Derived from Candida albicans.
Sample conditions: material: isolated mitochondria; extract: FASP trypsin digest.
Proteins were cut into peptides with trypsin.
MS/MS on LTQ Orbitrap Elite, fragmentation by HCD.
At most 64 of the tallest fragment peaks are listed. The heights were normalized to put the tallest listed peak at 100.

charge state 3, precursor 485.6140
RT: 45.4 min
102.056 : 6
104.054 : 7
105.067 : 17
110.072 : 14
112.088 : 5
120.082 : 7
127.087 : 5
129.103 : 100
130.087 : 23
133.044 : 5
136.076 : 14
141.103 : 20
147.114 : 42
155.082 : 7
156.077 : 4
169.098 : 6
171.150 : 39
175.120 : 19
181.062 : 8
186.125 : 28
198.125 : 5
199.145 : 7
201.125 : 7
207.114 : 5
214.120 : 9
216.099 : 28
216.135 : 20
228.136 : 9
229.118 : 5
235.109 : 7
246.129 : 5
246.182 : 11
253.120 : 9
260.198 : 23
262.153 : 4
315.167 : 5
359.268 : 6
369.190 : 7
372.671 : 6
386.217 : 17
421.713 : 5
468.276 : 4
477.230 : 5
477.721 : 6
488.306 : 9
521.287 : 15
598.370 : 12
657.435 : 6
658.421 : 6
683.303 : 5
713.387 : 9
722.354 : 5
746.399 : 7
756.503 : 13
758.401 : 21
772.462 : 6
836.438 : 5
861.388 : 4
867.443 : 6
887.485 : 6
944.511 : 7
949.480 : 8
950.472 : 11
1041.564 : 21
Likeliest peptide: VVSKPGN[Deamidated]ANVELVK
Confidence: 90%
Lower-ranked matches: VVSKPGNAN[Deamidated]VELVK (5%)
The site of the modification is ambiguous.
Modifications: deamidation on N7 | Precursor error: +4.2 ppm | Bond coverage: 9 of 13 | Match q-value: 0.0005 | Measured neutral mass: 1453.820 Da
What each peak is (first sequence): {"102.056": "imm. E", "129.103": "y1-H2O", "130.087": "y1-NH3", "147.114": "y1", "171.150": "a2", "199.145": "b2", "246.182": "y2", "359.268": "y3", "488.306": "y4", "521.287": "y10 2+", "772.462": "y7", "887.485": "y8", "944.511": "y9", "1041.564": "y10"}